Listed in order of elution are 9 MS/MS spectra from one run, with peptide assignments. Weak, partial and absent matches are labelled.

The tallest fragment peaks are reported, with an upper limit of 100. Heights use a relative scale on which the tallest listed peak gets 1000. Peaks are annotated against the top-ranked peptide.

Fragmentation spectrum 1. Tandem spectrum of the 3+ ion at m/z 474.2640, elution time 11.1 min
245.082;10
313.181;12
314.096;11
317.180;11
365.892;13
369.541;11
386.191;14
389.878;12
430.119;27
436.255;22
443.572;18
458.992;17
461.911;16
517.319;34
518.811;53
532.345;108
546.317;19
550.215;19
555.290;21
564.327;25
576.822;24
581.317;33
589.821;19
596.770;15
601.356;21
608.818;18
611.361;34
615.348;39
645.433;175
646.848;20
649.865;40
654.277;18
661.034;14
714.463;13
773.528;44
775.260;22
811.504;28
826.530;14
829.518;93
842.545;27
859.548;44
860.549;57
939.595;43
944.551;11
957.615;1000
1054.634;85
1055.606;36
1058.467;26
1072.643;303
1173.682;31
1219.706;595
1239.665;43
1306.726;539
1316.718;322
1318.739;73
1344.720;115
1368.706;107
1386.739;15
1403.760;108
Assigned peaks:
957.615	y8
1219.706	y10
1306.726	y11
1072.643	y9
645.433	y5
532.345	y4
1054.634	y9-H2O
860.549	y7
773.528	y6
939.595	y8-H2O
1055.606	y9-NH3
842.545	y7-H2O
436.255	y11³⁺
601.356	y10-H2O²⁺
313.181	PSK internal
Suggested sequence: NSFDPSKITRKK (99%)
Modifications: none
Theoretical neutral mass: 1419.7834 Da
Mass error: -9.3 ppm
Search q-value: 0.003

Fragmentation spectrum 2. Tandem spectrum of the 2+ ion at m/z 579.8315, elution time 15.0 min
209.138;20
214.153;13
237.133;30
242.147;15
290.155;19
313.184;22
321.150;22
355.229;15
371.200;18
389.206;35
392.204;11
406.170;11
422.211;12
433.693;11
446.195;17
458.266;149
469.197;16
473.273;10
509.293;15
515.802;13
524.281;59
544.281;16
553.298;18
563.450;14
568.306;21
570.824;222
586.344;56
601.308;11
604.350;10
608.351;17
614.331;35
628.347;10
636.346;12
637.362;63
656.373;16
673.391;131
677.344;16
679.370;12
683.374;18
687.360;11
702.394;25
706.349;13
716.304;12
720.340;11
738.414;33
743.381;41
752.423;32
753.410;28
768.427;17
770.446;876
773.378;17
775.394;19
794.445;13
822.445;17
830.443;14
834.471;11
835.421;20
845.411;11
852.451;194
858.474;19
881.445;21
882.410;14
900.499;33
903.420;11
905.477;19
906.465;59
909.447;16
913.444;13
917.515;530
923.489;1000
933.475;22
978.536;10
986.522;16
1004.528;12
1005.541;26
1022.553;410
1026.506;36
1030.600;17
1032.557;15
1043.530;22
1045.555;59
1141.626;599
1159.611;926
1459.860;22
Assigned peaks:
770.446	y7
917.515	y8
570.824	p-H2O²⁺
458.266	y4
673.391	y6
586.344	y5
389.206	b3
900.499	y8-NH3
752.423	y7-H2O
753.410	y7-NH3
313.184	PSK internal
371.200	b3-H2O
683.374	b6-H2O
1030.600	y9
656.373	y6-NH3
242.147	b2
214.153	a2
515.802	y9²⁺
Suggested sequence: QIFPSKPVSR (95%)
Modifications: none
Theoretical neutral mass: 1157.6557 Da
Mass error: -6.2 ppm
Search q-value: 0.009
Apparently also in the isolation window: HVANTLSVYR, 2+, precursor 580.31. Ions: b2 237.133, b4 422.211, y4 524.281, b6 636.346, y5 637.362, y6 738.414, b8 822.445, y7 852.451, y8 923.489, y9 1022.553

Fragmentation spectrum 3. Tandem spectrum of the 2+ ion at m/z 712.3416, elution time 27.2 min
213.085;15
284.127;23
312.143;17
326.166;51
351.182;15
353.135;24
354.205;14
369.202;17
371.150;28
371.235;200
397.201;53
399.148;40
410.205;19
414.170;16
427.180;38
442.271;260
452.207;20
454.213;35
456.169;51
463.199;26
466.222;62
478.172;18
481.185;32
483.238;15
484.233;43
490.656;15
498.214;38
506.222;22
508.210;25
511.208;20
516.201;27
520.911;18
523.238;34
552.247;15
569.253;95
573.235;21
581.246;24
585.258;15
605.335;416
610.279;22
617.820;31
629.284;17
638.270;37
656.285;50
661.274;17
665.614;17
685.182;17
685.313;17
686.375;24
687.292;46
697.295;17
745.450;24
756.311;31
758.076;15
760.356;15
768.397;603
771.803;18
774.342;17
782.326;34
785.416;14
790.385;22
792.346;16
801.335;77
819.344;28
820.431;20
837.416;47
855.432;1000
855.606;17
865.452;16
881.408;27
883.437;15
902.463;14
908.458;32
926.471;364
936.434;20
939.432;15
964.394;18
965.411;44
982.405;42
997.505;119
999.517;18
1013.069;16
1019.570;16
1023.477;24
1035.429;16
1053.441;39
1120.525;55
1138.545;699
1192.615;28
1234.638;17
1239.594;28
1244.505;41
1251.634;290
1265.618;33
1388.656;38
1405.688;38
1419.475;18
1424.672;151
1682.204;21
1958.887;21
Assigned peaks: no ion series assigned
Suggested sequence: unidentified

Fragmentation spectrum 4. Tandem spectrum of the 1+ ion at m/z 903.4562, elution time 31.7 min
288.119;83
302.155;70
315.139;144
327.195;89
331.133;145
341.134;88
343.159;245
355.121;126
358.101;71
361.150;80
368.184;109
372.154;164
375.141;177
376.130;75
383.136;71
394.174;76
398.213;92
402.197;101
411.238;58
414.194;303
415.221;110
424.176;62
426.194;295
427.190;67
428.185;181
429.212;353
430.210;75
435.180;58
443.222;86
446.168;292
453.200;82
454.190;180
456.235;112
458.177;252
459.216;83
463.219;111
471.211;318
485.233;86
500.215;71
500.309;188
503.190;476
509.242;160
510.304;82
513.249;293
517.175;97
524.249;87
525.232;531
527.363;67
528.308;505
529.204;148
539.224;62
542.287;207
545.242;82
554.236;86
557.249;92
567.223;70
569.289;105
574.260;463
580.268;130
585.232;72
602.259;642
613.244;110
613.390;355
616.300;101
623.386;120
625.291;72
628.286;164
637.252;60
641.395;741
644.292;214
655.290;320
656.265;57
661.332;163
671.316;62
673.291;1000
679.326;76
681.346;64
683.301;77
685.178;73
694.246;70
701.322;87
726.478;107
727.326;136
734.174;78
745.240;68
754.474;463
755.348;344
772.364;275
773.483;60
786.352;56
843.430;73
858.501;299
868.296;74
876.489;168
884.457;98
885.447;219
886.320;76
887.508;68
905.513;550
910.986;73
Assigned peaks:
673.291	b7
602.259	b6
503.190	b5
574.260	a6
655.290	b7-H2O
446.168	b4
772.364	b8
343.159	DAGV internal
885.447	p-H2O
372.154	QDAG internal
585.232	b6-NH3
656.265	b7-NH3
Suggested sequence: MQDAGVAVL (85%); alternatively none of these (15%)
Modifications: none
Theoretical neutral mass: 902.4532 Da
Mass error: -4.7 ppm

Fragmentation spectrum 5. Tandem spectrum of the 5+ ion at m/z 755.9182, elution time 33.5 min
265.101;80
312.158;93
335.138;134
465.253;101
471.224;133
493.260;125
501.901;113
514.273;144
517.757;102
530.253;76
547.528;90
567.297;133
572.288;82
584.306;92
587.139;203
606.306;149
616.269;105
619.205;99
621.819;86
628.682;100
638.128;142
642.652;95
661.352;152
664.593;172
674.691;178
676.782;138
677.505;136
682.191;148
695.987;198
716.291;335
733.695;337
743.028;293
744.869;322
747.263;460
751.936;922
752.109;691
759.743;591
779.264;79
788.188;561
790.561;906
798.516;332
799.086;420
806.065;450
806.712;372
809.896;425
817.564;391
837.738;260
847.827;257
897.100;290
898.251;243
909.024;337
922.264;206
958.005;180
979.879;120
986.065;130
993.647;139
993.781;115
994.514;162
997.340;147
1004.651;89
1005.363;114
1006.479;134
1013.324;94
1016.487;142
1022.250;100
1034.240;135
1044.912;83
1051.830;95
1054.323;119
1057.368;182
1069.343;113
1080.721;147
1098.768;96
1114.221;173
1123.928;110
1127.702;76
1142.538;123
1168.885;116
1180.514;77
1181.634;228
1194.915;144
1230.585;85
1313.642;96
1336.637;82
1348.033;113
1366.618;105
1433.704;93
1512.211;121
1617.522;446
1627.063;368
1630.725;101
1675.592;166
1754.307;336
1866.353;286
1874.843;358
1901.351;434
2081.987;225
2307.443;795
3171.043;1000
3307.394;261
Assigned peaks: no ion series assigned
Suggested sequence: none found

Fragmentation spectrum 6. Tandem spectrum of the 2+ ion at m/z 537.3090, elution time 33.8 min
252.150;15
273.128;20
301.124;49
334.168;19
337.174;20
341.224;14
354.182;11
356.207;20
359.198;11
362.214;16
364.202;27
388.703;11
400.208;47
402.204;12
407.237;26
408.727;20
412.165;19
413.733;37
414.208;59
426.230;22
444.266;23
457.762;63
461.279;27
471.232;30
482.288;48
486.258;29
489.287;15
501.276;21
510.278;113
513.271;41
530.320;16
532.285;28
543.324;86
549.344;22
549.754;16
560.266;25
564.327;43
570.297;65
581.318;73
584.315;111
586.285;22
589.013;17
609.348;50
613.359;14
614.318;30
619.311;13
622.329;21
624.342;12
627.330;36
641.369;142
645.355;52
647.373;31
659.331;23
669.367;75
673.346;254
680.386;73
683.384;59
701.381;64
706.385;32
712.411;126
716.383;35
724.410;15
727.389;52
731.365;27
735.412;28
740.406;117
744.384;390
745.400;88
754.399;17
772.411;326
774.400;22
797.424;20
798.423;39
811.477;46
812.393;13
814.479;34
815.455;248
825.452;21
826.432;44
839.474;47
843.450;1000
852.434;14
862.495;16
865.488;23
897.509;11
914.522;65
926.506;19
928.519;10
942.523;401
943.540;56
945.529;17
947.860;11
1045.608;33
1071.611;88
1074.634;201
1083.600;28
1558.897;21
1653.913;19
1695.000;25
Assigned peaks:
843.450	b7
942.523	b8
772.411	b6
673.346	b5
815.455	a7
510.278	b4
914.522	a8
701.381	y6
414.208	LHY internal
943.540	b8 isotope
645.355	a5
482.288	a4
826.432	b7-NH3
564.327	y5
513.271	LHYV internal
814.479	y7
471.232	HYVA internal
825.452	b7-H2O
337.174	b5²⁺
356.207	b3-NH3
334.168	YVA internal
754.399	b6-H2O
Suggested sequence: MKLHYVAVL (98%)
Modifications: none
Theoretical neutral mass: 1072.6103 Da
Mass error: -6.4 ppm
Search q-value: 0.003

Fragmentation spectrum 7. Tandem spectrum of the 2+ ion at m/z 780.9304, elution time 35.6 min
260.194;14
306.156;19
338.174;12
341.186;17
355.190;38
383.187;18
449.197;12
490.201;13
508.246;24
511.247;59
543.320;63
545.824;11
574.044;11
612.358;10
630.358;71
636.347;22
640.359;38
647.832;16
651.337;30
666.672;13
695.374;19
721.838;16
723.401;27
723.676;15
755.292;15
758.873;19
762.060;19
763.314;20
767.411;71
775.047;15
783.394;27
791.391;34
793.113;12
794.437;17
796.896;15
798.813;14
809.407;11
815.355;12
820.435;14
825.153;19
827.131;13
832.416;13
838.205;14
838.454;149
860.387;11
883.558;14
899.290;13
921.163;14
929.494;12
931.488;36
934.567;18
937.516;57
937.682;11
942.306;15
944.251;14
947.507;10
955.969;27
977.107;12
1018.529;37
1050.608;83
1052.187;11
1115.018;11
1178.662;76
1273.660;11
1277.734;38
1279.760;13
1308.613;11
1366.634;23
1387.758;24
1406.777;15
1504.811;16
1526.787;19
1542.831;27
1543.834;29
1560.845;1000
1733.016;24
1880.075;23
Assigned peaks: no ion series assigned
Suggested sequence: none found

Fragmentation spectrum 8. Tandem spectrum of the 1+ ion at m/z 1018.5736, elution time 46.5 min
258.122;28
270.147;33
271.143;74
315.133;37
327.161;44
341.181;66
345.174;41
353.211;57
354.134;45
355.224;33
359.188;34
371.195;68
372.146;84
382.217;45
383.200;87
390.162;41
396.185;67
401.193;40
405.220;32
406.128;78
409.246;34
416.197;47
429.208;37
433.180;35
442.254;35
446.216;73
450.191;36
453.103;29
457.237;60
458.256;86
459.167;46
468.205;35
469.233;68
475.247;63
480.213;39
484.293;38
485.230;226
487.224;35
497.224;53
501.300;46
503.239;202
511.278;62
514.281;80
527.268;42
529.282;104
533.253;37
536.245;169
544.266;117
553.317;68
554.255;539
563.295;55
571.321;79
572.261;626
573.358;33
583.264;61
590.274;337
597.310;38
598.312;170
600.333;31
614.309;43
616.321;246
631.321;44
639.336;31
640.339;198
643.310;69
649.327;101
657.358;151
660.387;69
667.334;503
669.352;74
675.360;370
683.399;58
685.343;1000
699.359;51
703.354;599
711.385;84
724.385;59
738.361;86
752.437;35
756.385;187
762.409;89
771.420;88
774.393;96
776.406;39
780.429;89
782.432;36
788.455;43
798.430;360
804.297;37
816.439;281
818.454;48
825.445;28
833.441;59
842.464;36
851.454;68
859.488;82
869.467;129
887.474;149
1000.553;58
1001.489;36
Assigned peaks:
685.343	b8-H2O
572.261	b7-H2O
703.354	b8
675.360	a8
798.430	b9-H2O
590.274	b7
816.439	b9
887.474	b10
869.467	b10-H2O
859.488	a10
446.216	b5
660.387	y7
1000.553	p-H2O
818.454	y9
788.455	a9
345.174	SSGL internal
533.253	b6
359.188	b4
573.358	y6
Suggested sequence: SISASSGLIAL (98%)
Modifications: none
Theoretical neutral mass: 1017.5706 Da
Mass error: -4.2 ppm
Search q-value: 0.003

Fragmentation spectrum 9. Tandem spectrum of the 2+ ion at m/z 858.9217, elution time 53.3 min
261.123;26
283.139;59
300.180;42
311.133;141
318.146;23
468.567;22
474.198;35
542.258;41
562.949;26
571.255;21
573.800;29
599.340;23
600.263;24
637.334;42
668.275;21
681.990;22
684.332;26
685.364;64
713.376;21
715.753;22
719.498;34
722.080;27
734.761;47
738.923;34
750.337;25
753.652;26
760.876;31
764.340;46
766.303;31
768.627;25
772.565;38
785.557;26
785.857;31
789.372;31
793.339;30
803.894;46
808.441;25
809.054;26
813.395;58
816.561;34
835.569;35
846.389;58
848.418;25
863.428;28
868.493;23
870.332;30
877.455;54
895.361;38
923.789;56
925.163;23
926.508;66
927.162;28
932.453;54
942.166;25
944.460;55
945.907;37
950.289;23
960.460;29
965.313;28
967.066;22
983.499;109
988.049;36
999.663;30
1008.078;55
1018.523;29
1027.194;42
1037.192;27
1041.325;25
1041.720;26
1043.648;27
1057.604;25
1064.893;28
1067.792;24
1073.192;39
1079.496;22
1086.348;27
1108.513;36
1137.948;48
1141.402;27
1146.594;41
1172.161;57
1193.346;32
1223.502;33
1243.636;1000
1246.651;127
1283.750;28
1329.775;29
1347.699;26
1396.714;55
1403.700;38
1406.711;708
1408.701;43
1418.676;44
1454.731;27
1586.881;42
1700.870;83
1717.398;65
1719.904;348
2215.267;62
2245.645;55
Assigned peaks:
1243.636	y11
1406.711	y12
311.133	b2
983.499	y9
926.508	y8
685.364	y6
283.139	a2
813.395	y7
300.180	y3
1146.594	y10
474.198	b3
573.800	y10²⁺
261.123	YP internal
318.146	PYG internal
571.255	b4
Suggested sequence: YFYPYGLQTFHPAL (95%)
Modifications: none
Theoretical neutral mass: 1715.8348 Da
Mass error: -3.5 ppm
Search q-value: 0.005

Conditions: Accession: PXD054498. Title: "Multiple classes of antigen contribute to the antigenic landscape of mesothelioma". The sample comes from Homo sapiens. Sample conditions: material: pleural effusion cells; clinical group: epithelioid malignant pleural mesothelioma; extract: HLA class I peptides (W6/32 immunoprecipitation). Protease: none. Spectra from Bruker Daltonics timsTOF series.